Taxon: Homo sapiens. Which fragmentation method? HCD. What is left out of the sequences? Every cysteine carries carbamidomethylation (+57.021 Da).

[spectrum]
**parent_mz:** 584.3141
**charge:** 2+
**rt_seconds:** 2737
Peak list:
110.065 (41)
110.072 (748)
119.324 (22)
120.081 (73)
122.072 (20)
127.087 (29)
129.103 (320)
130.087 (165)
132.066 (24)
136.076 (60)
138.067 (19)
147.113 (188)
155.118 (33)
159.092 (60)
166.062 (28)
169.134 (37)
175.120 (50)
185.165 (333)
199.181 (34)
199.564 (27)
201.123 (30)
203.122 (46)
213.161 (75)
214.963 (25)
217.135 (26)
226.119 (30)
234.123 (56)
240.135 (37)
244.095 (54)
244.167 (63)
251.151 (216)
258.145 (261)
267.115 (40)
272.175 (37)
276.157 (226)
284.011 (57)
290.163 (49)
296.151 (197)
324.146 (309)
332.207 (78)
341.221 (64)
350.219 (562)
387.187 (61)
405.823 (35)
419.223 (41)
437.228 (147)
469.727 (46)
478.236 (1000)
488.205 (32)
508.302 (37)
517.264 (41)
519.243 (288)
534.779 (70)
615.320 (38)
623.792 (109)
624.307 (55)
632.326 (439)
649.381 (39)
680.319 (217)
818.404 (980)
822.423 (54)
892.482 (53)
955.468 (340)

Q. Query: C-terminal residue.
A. Lysine [K].

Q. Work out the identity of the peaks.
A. 147.113 is y1; 276.157 is y2; 519.243 is y4; 632.326 is y5; 818.404 is y6; 955.468 is y7; 478.236 is y7++; 534.779 is y8++; 213.161 is b2; 350.219 is b3; 649.381 is b5; 129.103 is y1-H2O; 130.087 is y1-NH3; 258.145 is y2-H2O; 387.187 is y3-H2O; 469.727 is y7-NH3++; 332.207 is b3-H2O; 185.165 is a2; 244.095 is int NE; 251.151 is int LH; 296.151 is int HW-CO; 324.146 is int HW; 437.228 is int LHW; 110.072 is imm. H; 159.092 is imm. W

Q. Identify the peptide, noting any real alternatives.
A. VLHWLNEEK - 0.99

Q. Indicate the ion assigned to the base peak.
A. m/z 478.236 is due to y7++, that is, the last 7 residues (HWLNEEK), charge 2+.

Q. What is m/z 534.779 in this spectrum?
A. Ion: y8++. m/z: 534.779. Corresponds to the last 8 residues (LHWLNEEK), charge 2+.

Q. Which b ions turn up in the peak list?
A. b2, b3 and b5.